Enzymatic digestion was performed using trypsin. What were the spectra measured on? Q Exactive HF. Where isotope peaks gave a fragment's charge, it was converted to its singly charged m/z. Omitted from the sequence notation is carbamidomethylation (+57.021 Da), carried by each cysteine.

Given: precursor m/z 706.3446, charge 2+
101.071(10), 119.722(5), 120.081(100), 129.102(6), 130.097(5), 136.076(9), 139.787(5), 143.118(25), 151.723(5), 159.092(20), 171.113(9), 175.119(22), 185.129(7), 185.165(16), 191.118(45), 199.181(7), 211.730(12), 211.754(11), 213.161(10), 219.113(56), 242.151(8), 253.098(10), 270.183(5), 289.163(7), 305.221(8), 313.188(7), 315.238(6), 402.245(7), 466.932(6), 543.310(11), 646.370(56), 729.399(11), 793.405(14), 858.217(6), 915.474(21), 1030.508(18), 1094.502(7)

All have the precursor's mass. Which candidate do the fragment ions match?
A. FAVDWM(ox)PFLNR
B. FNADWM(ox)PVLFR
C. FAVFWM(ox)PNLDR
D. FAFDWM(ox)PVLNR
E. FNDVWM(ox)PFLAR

A fits best.

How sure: very strong, 99%
Marked peaks: 120.081 -> F immonium, 143.118 -> int(AV-CO), 159.092 -> W immonium, 171.113 -> int(AV), 175.119 -> y_1, 191.118 -> a_2, 219.113 -> b_2, 289.163 -> y_2, 402.245 -> y_3, 646.370 -> y_5, 793.405 -> y_6, 1030.508 -> y_8-CH4SO, 1094.502 -> y_8